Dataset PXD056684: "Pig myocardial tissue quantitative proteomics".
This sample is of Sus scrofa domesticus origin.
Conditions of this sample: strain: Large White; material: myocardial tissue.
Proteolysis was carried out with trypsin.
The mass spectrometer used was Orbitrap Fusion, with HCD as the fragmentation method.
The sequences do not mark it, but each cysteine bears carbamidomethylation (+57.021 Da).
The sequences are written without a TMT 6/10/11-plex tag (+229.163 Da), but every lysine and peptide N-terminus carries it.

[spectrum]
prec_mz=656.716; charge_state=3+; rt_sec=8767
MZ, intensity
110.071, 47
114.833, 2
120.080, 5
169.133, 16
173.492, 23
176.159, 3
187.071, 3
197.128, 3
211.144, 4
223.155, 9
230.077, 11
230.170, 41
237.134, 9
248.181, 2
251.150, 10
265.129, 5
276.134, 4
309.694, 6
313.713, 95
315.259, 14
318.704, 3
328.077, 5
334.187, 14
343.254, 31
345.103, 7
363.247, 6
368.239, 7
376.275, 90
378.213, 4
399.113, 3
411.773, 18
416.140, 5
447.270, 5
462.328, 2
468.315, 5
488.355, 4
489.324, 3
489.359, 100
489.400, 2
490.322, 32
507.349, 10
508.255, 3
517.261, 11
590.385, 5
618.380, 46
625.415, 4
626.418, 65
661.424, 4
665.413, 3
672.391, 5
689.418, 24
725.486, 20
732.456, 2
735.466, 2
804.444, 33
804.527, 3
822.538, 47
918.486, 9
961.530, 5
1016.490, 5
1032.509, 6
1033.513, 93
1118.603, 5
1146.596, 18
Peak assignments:
imm. H: 110.071
imm. F: 120.080
PV-CO internal: 169.133
AD internal: 187.071
PV internal: 197.128
LP internal: 211.144
HL-CO internal: 223.155
DN internal: 230.077
intact tag: 230.170
VH internal: 237.134
HL internal: 251.150
FQ internal: 276.134
y3++: 313.713
a1: 315.259
PVH internal: 334.187
b1: 343.254
DND internal: 345.103
y4++: 363.247
y1: 376.275
y5++: 411.773
ADND internal: 416.140
LPVH internal: 447.270
a2: 462.328
y6++: 468.315
y2: 489.359
b2: 490.322
a3: 590.385
b3: 618.380
y3: 626.418
a4: 661.424
b4-NH3: 672.391
b4: 689.418
y4: 725.486
b5: 804.444
y5: 822.538
b6: 918.486
b7-NH3: 1016.490
b7: 1033.513
a8: 1118.603
b8: 1146.596
Top hit: IFQADNDLPVHLK, high, 99%
Molecular formula: C85[13C]8H148N20[15N]2O24; Calculated monoisotopic mass: 1967.1246 Da; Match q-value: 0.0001; Precursor neutral mass: 1967.126 Da; Stretches of unproven order: none